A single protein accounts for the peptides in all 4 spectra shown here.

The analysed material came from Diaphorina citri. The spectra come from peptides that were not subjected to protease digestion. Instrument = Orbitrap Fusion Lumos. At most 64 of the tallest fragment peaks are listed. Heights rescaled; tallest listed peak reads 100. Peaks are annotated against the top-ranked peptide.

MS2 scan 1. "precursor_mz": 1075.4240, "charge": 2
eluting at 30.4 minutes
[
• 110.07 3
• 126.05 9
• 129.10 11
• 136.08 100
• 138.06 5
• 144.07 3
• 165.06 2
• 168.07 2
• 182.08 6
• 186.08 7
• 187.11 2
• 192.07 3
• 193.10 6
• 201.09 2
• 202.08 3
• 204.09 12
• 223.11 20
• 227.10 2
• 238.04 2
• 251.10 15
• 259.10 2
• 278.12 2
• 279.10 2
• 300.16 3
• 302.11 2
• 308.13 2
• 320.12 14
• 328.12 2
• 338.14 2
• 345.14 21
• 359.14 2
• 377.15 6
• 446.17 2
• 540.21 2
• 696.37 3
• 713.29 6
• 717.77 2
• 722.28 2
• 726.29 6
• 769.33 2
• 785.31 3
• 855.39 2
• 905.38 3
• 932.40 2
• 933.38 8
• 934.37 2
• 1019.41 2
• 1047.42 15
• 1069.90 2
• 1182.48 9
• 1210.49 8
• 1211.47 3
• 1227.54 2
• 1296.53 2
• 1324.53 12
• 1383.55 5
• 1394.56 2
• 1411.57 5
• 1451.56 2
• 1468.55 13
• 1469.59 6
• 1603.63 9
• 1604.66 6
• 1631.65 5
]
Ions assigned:
  182.08 y(1) +Y
  345.14 y(2) +Y
  279.10 b(2) +YD
  713.29 b(5) +YDR
  933.38 b(7) +GY
  1047.42 b(8) +N
  1210.49 b(9) +Y
  1324.53 b(10) +N
  1411.57 b(11) +S
  1468.55 b(12) +G
  1631.65 b(13) +Y
  1451.56 b(12)-17
  726.29 b(12)-17(2+)
  251.10 a(2)
  1182.48 a(9)
  1296.53 a(10)
  202.08 NS internal
  259.10 NSG internal
  278.12 YN internal
  308.13 SGY internal
  320.12 YSS-18 internal
  338.14 YSS internal
  136.08 imm. Y
Ranked matches:
- YDYDRGYNYNSGYSSYY (firm)

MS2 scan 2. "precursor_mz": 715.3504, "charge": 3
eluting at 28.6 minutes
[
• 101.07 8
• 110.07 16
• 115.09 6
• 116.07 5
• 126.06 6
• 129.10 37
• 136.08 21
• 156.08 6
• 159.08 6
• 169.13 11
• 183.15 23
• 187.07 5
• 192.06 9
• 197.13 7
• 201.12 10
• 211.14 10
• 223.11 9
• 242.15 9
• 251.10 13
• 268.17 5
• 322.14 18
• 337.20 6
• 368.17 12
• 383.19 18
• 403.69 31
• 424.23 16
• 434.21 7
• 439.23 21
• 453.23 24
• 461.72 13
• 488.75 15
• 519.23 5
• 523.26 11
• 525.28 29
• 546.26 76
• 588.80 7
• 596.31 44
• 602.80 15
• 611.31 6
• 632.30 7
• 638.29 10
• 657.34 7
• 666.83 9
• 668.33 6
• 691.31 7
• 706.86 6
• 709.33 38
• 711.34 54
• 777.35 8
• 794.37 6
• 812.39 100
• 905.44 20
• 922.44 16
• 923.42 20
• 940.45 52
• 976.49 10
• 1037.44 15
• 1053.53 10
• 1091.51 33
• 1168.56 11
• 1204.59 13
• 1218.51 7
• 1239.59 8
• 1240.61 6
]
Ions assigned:
  337.20 y(2) +RY-[Amidated]
  424.23 y(3) +S
  525.28 y(4) +T
  596.31 y(5) +A
  711.34 y(6) +D
  812.39 y(7) +T
  940.45 y(8) +Q
  1053.53 y(9) +L
  1168.56 y(10) +D
  1239.59 y(11) +A
  187.07 b(2) +DA
  523.26 b(5) +KHA
  638.29 b(6) +D
  709.33 b(7) +A
  403.69 b(8)(2+) +P
  905.44 b(9) +V
  453.23 b(9)(2+)
  976.49 b(10) +A
  488.75 b(10)(2+)
  1091.51 b(11) +D
  546.26 b(11)(2+)
  1204.59 b(12) +L
  602.80 b(12)(2+)
  666.83 b(13)(2+) +Q
  794.37 y(7)-18
  922.44 y(8)-18
  923.42 y(8)-17
  461.72 y(8)-18(2+)
  434.21 b(4)-18
  691.31 b(7)-18
  159.08 a(2)
  169.13 PV-28 internal
  197.13 PV internal
  242.15 LQ internal
  268.17 APV internal
  383.19 DAPV internal
  101.07 imm. Q
  110.07 imm. H
  136.08 imm. Y
Ranked matches:
- DAKHADAPVADLQTDATSRY-[Amidated] (firm)

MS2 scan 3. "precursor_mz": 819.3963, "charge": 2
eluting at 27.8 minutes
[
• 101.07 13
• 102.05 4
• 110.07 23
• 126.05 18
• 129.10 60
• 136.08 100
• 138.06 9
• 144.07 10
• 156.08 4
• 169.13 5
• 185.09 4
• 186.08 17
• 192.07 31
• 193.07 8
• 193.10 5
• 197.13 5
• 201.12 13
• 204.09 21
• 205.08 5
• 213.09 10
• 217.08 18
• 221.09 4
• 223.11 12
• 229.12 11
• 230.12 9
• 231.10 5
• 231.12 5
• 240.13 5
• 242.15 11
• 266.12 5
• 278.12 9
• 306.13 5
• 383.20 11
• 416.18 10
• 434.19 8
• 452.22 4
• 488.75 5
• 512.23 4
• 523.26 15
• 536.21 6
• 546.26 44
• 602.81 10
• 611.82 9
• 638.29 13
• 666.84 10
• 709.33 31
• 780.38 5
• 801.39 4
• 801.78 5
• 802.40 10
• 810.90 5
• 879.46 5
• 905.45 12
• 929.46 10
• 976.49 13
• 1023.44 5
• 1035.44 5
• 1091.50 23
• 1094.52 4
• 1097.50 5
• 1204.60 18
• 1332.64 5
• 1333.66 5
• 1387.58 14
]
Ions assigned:
  205.08 y(2) +DA
  306.13 y(3) +T
  434.19 y(4) +Q
  929.46 y(9)
  452.22 b(4)
  523.26 b(5) +A
  638.29 b(6) +D
  709.33 b(7) +A
  905.45 b(9) +PV
  976.49 b(10) +A
  488.75 b(10)(2+)
  1091.50 b(11) +D
  546.26 b(11)(2+)
  1204.60 b(12) +L
  602.81 b(12)(2+)
  1332.64 b(13) +Q
  666.84 b(13)(2+)
  416.18 y(4)-18
  1097.50 y(11)-18
  383.20 DAPV internal
  101.07 imm. Q
  110.07 imm. H
Ranked matches:
- DAKHADAPVADLQTDA (firm)

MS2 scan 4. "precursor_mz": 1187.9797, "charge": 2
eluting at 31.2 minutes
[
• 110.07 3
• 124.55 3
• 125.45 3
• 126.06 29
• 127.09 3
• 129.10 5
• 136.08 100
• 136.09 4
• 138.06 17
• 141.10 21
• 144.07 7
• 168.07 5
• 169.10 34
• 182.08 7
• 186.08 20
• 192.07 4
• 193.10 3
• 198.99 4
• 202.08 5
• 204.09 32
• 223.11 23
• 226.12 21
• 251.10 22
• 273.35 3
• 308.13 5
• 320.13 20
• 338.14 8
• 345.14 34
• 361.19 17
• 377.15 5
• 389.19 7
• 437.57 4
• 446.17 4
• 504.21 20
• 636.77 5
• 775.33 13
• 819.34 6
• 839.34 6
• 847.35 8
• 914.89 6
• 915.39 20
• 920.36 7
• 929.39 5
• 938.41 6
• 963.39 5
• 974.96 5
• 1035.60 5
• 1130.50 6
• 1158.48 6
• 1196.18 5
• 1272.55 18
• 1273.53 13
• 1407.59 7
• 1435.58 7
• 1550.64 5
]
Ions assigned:
  182.08 y(1) +Y
  345.14 y(2) +Y
  169.10 b(2) +PA
  226.12 b(3) +G
  389.19 b(4) +Y
  504.21 b(5) +D
  938.41 b(8) +YDR
  1158.48 b(10) +GY
  1272.55 b(11) +N
  636.77 b(11)(2+)
  1435.58 b(12) +Y
  775.33 b(13)(2+) +N
  847.35 b(15)(2+) +SG
  920.36 b(16)-17(2+)
  963.39 b(17)-18(2+)
  141.10 a(2)
  361.19 a(4)
  1130.50 a(10)
  202.08 NS internal
  223.11 YS-28 internal
  251.10 YS internal
  308.13 SGY internal
  320.13 YSS-18 internal
  338.14 YSS internal
  136.08 imm. Y
Ranked matches:
- PAGYDYDRGYNYNSGYSSYY (firm)

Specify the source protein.
Keratin-associated protein 19-2-like isoform X1 (LOC103514844, A0A1S4EIP7).

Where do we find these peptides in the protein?
DAKHADAPVADLQTDA (31-46), DAKHADAPVADLQTDATSRY (31-50), PAGYDYDRGYNYNSGYSSYY (217-236), YDYDRGYNYNSGYSSYY (220-236).

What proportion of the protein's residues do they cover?
40 of 238 residues, which is 17%.